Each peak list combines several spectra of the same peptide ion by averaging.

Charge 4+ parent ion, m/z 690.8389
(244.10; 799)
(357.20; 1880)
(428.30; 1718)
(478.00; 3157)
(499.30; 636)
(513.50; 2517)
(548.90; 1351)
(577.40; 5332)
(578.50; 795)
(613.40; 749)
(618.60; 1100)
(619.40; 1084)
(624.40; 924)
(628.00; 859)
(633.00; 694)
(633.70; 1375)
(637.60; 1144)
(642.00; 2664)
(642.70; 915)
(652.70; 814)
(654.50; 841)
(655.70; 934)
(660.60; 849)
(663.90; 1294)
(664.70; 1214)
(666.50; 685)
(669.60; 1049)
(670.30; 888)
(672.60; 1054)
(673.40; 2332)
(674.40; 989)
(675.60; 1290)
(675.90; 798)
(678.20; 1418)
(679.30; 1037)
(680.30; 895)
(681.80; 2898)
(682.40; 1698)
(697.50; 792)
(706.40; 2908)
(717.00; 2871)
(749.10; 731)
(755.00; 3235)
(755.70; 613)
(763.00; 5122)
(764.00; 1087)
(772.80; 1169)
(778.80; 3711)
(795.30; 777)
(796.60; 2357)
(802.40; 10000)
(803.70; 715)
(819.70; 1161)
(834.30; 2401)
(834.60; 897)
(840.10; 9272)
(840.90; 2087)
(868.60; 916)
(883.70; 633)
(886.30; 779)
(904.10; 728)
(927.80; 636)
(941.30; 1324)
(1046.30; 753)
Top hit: NEIAANGPIDQLLEEGAAPSHYTGHR 0.99
Calculated monoisotopic mass: 2759.3263 Da
Explained intensity: 62%
Protein's organism: Schizosaccharomyces pombe
Residues the ladder does not order: N1-E2, P8-I9, P19-R26
Peak identities: 244.10: b2, 357.20: b3, 428.30: b4, 478.00: y8^2, 499.30: b5, 513.50: y9^2, 548.90: y10^2, 577.40: y11^2, 613.40: b6, 628.00: y17^3, 642.00: y12^2, 666.50: b13-18^2, 670.30: b7, 675.60: b13^2, 697.50: y13-18^2, 706.40: y13^2, 717.00: y20^3, 755.00: y21^3, 763.00: y14^2, 778.80: y22^3, 802.40: y23^3, 819.70: y15^2, 840.10: y24^3, 868.60: b17^2, 883.70: y16^2, 904.10: b18^2, 941.30: y17^2, 1046.30: y19^2

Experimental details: Organism of origin: Schizosaccharomyces pombe. Spectra were acquired by CID fragmentation. Expect fragment mass errors of up to 0.5 m/z.